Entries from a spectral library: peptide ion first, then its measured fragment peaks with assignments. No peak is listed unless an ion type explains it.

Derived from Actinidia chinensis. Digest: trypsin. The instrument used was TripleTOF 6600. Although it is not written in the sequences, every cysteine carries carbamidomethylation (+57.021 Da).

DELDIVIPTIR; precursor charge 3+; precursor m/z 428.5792
217.085|3 "a2"
243.658|11 "y4^2+"
245.081|5 "b2"
288.206|2 "y2"
300.200|2 "y5^2+"
328.192|3 "int(DIV)"
358.162|4 "b3"
389.252|3 "y3"
469.282|2 "y4-17"
473.190|9 "b4"
486.307|100 "y4"
558.285|3 "a5"
586.279|23 "b5"
599.393|9 "y5"
685.340|45 "b6"
698.454|2 "y6"
Assignment confidence: 99%

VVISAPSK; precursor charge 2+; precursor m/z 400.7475
171.150|28 "a2"
199.145|32 "b2"
301.681|2 "y6^2+"
312.232|2 "b3"
331.198|7 "y3"
489.268|19 "y5"
602.355|100 "y6"
701.425|9 "y7"
Assignment confidence: 99%

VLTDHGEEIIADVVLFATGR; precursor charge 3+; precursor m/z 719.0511
120.082|40 "imm F"
232.136|20 "y2"
300.155|20 "int(IAD)"
332.198|20 "int(LFA)"
404.224|20 "y4"
551.302|90 "y5"
554.281|30 "b10^2+"
664.377|100 "y6"
696.847|40 "b13^2+"
763.452|51 "y7"
881.409|60 "b8"
976.487|20 "b9-18"
977.547|26 "y9"
994.490|70 "b9"
1048.591|40 "y10"
1107.580|20 "b10"
1178.600|40 "b11"
1293.627|60 "b12"
Assignment confidence: 99%

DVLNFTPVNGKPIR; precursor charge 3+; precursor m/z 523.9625
120.083|14 "imm F"
175.117|11 "y1"
187.107|58 "a2"
215.104|70 "b2"
363.164|7 "int(NFT)"
385.258|22 "y3"
440.774|23 "y8^2+"
442.222|11 "b4"
491.303|16 "y9^2+"
621.850|22 "y11^2+"
678.406|9 "y12^2+"
684.409|42 "y6"
783.484|7 "y7"
880.533|100 "y8"
981.565|5 "y9"
Assignment confidence: 99%

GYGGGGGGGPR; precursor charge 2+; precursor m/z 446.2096
136.075|8 "imm Y"
193.097|39 "a2"
221.093|18 "b2"
278.114|5 "b3"
335.134|2 "b4"
336.166|4 "y9^2+"
437.204|27 "parent-18^2+"
443.236|3 "y5"
500.256|6 "y6"
557.279|12 "y7"
614.301|14 "y8"
671.321|100 "y9"
Assignment confidence: 90%